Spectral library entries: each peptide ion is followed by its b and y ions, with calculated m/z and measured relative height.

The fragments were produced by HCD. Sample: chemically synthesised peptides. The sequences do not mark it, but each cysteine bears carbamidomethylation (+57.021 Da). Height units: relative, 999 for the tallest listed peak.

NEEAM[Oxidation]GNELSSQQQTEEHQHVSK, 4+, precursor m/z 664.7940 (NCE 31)
147.113,27 = y1
234.145,78 = y2
244.093,181 = b2
333.213,56 = y3
373.135,81 = b3
444.173,73 = b4
470.272,65 = y4
522.582,45 = y13+++
547.765,29 = y9++
589.287,21 = y15+++
591.208,70 = b5
598.331,24 = y5
611.794,65 = y10++
648.229,51 = b6
675.823,124 = y11++
735.390,48 = y6
738.334,24 = y19+++
739.853,92 = y12++
762.272,67 = b7
783.369,370 = y13++
826.885,999 = y14++
864.432,31 = y7
883.427,252 = y15++
891.315,285 = b8
947.948,84 = y16++
993.475,42 = y8
1033.480,36 = y18++

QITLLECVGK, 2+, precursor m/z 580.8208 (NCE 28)
147.113,49 = y1
204.134,168 = y2
242.150,206 = b2
303.203,65 = y3
343.198,59 = b3
353.184,12 = y6++
409.726,53 = y7++
456.282,20 = b4
460.250,78 = y8++
463.233,222 = y4
516.792,7 = y9++
569.366,17 = b5
592.276,579 = y5
698.408,5 = b6
705.360,814 = y6
818.444,292 = y7
919.492,999 = y8
1014.529,11 = b9
1032.576,40 = y9

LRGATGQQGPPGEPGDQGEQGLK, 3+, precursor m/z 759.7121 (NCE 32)
147.113,65 = y1
260.197,18 = y2
270.192,21 = b2
317.218,39 = y3
342.693,52 = b7++
398.251,25 = b4
406.722,40 = b8++
435.233,175 = b9++
445.277,68 = y4
483.759,104 = b10++
499.299,70 = b5
514.754,519 = y10++
556.320,61 = b6
560.797,37 = b12++
625.318,92 = b13++
631.341,106 = y6
684.379,205 = b7
704.839,586 = y14++
733.350,53 = y15++
812.437,293 = b8
869.459,778 = b9
874.427,70 = y8
966.512,65 = b10
1028.501,999 = y10
1120.586,39 = b12
1157.543,37 = y11
1214.565,84 = y12
1249.628,258 = b13
1311.618,316 = y13
1408.670,44 = y14
1465.692,43 = y15

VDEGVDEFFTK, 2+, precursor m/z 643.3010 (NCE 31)
147.113,212 = y1
215.103,964 = b2
248.160,352 = y2
344.145,147 = b3
395.229,432 = y3
401.167,257 = b4
443.221,17 = y7++
500.235,32 = b5
536.253,25 = y9++
542.297,402 = y4
593.767,16 = y10++
671.340,316 = y5
786.367,999 = y6
885.435,250 = y7
942.457,862 = y8
1071.499,535 = y9
1186.526,677 = y10

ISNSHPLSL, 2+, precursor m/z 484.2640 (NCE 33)
110.071,133 = imm. H
132.102,160 = y1
201.123,246 = b2
219.134,260 = y2
318.659,8 = b6++
332.218,18 = y3
402.198,11 = b4
418.717,15 = b8++
429.271,423 = y4
539.257,140 = b5
566.330,83 = y5
636.310,263 = b6
653.362,86 = y6
749.394,117 = b7
767.405,262 = y7
836.426,166 = b8
854.437,999 = y8

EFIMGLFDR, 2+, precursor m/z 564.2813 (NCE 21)
175.119,32 = y1
277.118,353 = b2
290.146,71 = y2
369.684,118 = y6++
390.202,233 = b3
426.226,139 = y7++
437.214,371 = y3
499.760,24 = y8++
521.243,46 = b4
550.298,122 = y4
578.264,16 = b5
607.320,999 = y5
691.348,23 = b6
738.360,828 = y6
838.417,5 = b7
851.444,364 = y7
998.513,6 = y8